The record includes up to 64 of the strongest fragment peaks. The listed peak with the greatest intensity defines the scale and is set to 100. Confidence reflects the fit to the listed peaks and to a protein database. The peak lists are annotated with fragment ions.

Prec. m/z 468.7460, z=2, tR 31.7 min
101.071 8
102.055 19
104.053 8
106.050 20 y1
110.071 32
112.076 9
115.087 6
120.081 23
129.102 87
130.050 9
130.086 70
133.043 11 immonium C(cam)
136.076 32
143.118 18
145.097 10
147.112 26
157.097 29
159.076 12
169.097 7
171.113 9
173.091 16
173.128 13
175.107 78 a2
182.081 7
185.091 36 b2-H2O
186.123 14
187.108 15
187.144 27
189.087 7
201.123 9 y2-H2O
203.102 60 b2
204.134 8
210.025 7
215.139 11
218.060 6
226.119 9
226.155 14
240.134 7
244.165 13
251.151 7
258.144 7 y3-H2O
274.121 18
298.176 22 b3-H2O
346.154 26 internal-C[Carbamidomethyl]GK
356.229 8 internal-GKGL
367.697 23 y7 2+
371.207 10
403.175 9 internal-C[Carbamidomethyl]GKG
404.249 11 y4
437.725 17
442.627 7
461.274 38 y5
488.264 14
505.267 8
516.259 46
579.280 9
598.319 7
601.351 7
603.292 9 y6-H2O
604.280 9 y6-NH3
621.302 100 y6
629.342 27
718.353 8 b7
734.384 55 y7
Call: TTIC[Carbamidomethyl]GKGLS
Estimated confidence: confident
Mods: carbamidomethylation on C4
Matched intensity: 41%
From protein: Myelin proteolipid protein (PLP1, P60201)
Species: Homo sapiens
Termini: one end was not made by the enzyme
Residues whose order the peaks leave open: K6-G7

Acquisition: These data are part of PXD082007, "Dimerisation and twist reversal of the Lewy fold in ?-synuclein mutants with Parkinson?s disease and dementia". The sample is from Homo sapiens. The sample: material: brain; extract: sarkosyl-insoluble fraction; method: label-free LC-MS/MS, Q Exactive Plus. The peptides come from proteins digested with trypsin. Fragmentation method: HCD.